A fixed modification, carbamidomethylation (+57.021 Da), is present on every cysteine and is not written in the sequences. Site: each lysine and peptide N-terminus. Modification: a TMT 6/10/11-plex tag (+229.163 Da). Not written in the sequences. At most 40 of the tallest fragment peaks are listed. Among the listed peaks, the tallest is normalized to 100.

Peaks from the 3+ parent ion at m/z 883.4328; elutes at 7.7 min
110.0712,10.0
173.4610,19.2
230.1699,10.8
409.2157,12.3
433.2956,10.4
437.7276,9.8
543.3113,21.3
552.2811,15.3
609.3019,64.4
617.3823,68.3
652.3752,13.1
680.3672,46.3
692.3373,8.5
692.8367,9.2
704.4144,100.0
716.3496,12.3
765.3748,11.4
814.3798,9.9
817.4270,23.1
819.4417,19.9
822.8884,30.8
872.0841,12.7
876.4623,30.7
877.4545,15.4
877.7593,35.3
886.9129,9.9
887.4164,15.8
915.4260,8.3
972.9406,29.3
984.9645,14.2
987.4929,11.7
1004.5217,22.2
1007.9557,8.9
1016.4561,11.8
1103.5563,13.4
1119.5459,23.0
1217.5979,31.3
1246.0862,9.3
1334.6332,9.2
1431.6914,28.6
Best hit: GGQAHHGTQNPSQDQGN[Deamidated]SPSGK - 99%
Chemical formula: C102[13C]8H172N34[15N]2O40
Share of listed intensity explained: 92%
From protein: Semenogelin-2 (SEMG2, Q02383)
Taxon: Homo sapiens
Neutral mass: 2647.277 Da
Stretches of unproven order: G1-A4, T8-Q9, S12-Q13, P19-S20, G21-K22
Explained peaks:
704.4144 → y(5)
617.3823 → y(4)
609.3019 → b(10)²⁺
680.3672 → b(5)
877.7593 → prec-NH3³⁺
1217.5979 → b(10)
822.8884 → b(14)²⁺
876.4623 → y(7)
972.9406 → b(17)²⁺
1431.6914 → y(12)
817.4270 → b(6)
1119.5459 → y(9)
1004.5217 → y(8)
543.3113 → b(4)
819.4417 → y(6)
887.4164 → b(15)²⁺ iso1
552.2811 → b(9)²⁺
984.9645 → y(17)²⁺
1103.5563 → b(9)
652.3752 → a(5)
409.2157 → b(6)²⁺
716.3496 → y(12)²⁺
1016.4561 → b(18)²⁺
987.4929 → y(8)-NH3
765.3748 → b(13)²⁺
230.1699 → intact tag
433.2956 → y(2)
110.0712 → immonium H
886.9129 → b(15)²⁺
814.3798 → b(14)-NH3²⁺
437.7276 → b(7)²⁺
1334.6332 → y(11)
692.8367 → b(12)-NH3²⁺
692.3373 → b(12)-H2O²⁺
915.4260 → b(16)²⁺

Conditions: The sample was obtained from Homo sapiens. Recorded for this sample: material: sperm from semen; clinical group: normal. Protein digestion was performed with trypsin. Instrument = Orbitrap Fusion; fragmentation = HCD.